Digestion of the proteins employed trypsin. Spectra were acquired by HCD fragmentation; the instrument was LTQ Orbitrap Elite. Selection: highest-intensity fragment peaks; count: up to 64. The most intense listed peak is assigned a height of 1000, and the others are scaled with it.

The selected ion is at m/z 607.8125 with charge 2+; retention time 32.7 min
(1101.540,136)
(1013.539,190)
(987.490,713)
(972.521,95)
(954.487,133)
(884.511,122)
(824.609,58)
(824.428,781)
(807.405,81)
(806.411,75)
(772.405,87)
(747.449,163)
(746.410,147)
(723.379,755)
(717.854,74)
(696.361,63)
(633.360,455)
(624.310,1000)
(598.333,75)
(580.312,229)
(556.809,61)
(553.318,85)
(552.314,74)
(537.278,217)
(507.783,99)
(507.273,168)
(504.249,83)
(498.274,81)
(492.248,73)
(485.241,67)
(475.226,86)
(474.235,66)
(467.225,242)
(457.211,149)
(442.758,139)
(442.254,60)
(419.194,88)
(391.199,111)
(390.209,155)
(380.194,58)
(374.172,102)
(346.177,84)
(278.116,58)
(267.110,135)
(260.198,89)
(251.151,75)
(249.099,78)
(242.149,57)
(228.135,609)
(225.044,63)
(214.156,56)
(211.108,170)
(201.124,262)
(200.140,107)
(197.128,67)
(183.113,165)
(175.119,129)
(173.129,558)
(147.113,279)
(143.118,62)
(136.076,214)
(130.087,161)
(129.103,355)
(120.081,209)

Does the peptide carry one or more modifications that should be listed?
No modification to report.

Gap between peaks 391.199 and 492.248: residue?
Here the gap is 101.049, a match for threonine (T) with its residue mass of 101.048.

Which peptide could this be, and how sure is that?
LNYTVSFGSAR - secure, 99%

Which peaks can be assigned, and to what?
y1 175.119 | y4 390.209 | y5 537.278 | y6 624.310 | y7 723.379 | y8 824.428 | y9 987.490 | y10 1101.540 | b2 228.135 | b3 391.199 | b4 492.248 | y8-H2O 806.411 | y9-H2O++ 485.241 | b2-NH3 211.108 | b3-NH3 374.172 | b4-H2O 474.235 | b7-H2O 807.405 | a2 200.140 | internal-TV-CO 173.129 | internal-TV-H2O 183.113 | internal-TV 201.124 | internal-NY 278.116 | imm F 120.081 | imm Y 136.076